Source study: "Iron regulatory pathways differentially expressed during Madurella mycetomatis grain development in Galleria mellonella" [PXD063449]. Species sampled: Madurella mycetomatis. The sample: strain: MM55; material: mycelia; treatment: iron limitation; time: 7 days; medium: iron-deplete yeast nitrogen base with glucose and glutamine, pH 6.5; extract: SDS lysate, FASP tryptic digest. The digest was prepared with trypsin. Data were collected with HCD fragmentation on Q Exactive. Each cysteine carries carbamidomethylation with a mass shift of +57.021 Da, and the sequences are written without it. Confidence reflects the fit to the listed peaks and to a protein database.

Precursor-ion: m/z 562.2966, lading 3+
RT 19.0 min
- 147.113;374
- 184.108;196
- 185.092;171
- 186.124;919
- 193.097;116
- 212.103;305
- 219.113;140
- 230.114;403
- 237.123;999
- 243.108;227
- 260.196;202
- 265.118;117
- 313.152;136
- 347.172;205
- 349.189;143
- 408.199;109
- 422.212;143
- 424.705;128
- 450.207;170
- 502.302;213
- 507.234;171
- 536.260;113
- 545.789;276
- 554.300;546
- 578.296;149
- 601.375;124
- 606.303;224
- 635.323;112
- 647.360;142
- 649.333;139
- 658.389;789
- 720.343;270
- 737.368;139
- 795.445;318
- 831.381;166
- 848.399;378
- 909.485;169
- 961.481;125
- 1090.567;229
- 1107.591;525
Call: GATYGKPTNHGVNQLK
ID confidence: 0.99
Chemical formula: C73H117N23O23; Calculated mass: 1683.8693 Da; Precursor error: -0.8 ppm; Matched intensity: 75%; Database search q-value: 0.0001; Protein: Ribosomal protein L15 (MMYC01_209654, A0A175VSV2); Protein positions: 78-93; Precursor neutral mass: 1683.868 Da; Order not fixed by the main ion series: G1-T3, Y4-G5, P7-T8, N13-Q14
Matched peaks: y1 147.11, y2 260.20, y4 502.30, y5 601.38, y6 658.39, y7 795.45, y8 909.49, y10 1107.59, y10++ 554.30, b3 230.11, b5 450.21, b6 578.30, y10-NH3 1090.57, y10-NH3++ 545.79, b3-H2O 212.10, GK internal 186.12, TY-CO internal 237.12, NQ internal 243.11, TY internal 265.12, PTN internal 313.15, YGK internal 349.19, NHGV internal 408.20, PTNHG internal 507.23, PTNHGV internal 606.30